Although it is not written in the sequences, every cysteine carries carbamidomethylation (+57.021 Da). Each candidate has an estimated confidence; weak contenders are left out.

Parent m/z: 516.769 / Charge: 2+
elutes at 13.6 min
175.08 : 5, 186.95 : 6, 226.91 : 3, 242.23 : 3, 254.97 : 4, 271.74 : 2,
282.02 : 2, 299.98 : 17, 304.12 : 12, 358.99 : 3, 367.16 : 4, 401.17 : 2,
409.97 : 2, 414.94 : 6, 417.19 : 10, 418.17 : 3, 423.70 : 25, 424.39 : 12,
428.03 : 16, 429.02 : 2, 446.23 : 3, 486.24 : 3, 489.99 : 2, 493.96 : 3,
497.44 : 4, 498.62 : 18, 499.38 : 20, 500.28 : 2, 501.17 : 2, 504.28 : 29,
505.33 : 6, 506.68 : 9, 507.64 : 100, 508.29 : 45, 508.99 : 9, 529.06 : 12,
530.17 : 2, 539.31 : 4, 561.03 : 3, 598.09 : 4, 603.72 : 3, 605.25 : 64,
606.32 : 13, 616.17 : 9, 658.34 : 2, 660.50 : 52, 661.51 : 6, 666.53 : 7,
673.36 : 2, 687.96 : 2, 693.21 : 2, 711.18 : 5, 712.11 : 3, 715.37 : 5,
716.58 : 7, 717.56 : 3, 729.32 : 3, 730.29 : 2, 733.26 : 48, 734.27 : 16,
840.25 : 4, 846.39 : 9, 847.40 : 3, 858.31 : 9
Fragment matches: 175.08 is y1 +R, 304.12 is y2 +E, 417.19 is y3 +L, 504.28 is y4 +S, 605.25 is y5 +T, 733.26 is y6 +Q, 846.39 is y7 +L, 423.70 is y7++, 186.95 is b2 +DA, 299.98 is b3 +L, 428.03 is b4 +Q, 529.06 is b5 +T, 616.17 is b6 +S, 729.32 is b7 +L, 858.31 is b8 +E, 486.24 is y4-H2O, 715.37 is y6-H2O, 282.02 is b3-H2O, 598.09 is b6-H2O, 711.18 is b7-H2O, 840.25 is b8-H2O, 501.17 is a5, 507.64 is parent-H2O++, 418.17 is y3 13C, 429.02 is b4 13C, 505.33 is y4 13C, 530.17 is b5 13C, 606.32 is y5 13C, 712.11 is b7-H2O 13C, 734.27 is y6 13C, 847.40 is y7 13C
Candidate: DALQTSLER
Estimated probability: 99%
Monoisotopic mass: 1031.5247 Da; Measured neutral mass: 1031.523 Da

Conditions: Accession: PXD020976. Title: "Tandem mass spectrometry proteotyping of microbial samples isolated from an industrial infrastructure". Digestion was done with trypsin. Note that the instrument was LTQ Orbitrap. Fragment m/z values are accurate only to about 0.5.